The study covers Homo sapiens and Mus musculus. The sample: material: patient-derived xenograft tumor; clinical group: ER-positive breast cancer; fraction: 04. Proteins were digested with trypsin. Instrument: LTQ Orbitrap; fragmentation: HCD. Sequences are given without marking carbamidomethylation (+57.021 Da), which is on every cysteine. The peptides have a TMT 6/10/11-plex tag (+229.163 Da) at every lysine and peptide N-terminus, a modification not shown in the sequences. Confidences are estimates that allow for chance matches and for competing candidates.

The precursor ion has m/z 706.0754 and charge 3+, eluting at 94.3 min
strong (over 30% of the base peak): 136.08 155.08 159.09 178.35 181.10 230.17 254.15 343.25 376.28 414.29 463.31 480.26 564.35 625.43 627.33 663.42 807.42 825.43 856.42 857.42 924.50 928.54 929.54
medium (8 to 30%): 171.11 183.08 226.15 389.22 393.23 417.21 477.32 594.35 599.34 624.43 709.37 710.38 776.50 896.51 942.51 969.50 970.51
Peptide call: SYFPTVPGVYIVSTK, confident, 99%
Precursor mass error: +1.0 ppm
Cleavage: one end was not made by the enzyme
Order not fixed by the main ion series: S1-Y2, P4-T5, P7-Y10
Identified fragments: 376.28 y1; 477.32 y2; 564.35 y3; 663.42 y4; 776.50 y5; 480.26 b2; 627.33 b3; 825.43 b5; 924.50 b6; 807.42 b5-18; 599.34 a3; 896.51 a6; 254.15 int. VPG; 417.21 int. PGVY; 136.08 imm. Y; 230.17 tag ion